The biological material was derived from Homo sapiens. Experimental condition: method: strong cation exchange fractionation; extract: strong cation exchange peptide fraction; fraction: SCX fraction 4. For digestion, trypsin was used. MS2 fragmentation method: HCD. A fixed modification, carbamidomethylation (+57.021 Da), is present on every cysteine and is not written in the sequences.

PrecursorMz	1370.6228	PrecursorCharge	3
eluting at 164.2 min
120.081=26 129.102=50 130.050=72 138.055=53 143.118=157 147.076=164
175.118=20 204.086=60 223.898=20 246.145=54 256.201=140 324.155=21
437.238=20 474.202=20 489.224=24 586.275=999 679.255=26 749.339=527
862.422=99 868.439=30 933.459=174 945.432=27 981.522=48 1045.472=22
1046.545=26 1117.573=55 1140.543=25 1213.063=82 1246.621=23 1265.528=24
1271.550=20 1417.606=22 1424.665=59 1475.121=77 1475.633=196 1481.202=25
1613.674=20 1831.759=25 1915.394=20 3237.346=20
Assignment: MSDSADKPIDNDAEGVWSPDIEQSFQEALAIYPPCGR picked at isotope +1
Certainty: 90%
Modified residues: only the fixed ones
Matched intensity: 56%
Bonds covered: 10 of 36
Neutral mass: 4108.847 Da (M+1 peak)
Order taken from the database: M1-I9, D10-Q26, P34-G36
Interpreted peaks: 120.081 (immonium F), 175.118 (y1), 489.224 (y4), 586.275 (y5), 749.339 (y6), 862.422 (y7), 933.459 (y8), 945.432 (b9), 1046.545 (y9), 1117.573 (y10), 1246.621 (y11)